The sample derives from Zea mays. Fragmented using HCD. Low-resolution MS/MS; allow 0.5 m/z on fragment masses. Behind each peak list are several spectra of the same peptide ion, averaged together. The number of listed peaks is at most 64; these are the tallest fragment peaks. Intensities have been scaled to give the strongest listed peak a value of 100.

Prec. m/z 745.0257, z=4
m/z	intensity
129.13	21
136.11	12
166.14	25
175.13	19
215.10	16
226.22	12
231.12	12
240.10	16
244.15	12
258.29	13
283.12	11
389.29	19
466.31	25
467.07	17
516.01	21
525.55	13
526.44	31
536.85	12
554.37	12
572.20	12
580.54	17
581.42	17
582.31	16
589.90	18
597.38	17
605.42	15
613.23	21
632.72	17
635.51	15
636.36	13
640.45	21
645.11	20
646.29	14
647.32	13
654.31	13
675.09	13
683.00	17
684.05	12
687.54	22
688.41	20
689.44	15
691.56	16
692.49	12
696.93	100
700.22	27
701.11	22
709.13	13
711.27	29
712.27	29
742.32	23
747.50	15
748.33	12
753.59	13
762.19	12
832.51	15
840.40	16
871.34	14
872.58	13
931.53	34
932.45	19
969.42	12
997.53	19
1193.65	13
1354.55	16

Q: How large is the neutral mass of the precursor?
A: The neutral mass is 2976.074 Da, from (m/z − 1.00728) × 4.

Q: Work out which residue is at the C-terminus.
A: Arginine, symbol R.

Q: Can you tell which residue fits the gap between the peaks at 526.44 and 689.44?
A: The gap is 163.00, which matches tyrosine (Y), residue mass 163.06.

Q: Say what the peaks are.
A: y8 = 931.53, y4 = 526.44, b5 = 711.27, y8++ = 466.31, b6-H3PO4 = 742.32, a1 = 129.13, y9++ or y13+++ = 516.01, b5-H3PO4 = 613.23, y11++ = 645.11, y3 = 389.29, y1 = 175.13, y8 M+1 = 932.45, y10++ = 580.54, b6 = 840.40, y5 = 689.44, b7-H3PO4 = 871.34, y12++ = 709.13, immonium Y = 136.11, b7 = 969.42, b2-H3PO4 = 226.22

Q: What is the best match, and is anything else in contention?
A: {"RS[Phospho]EEEEES[Phospho]S[Phospho]EEQEEVGQGYHTIR": "very strong"}

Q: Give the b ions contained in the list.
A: b5, b6 and b7.

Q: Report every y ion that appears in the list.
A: y1, y3, y4, y5, y8, y10, y11 and y12.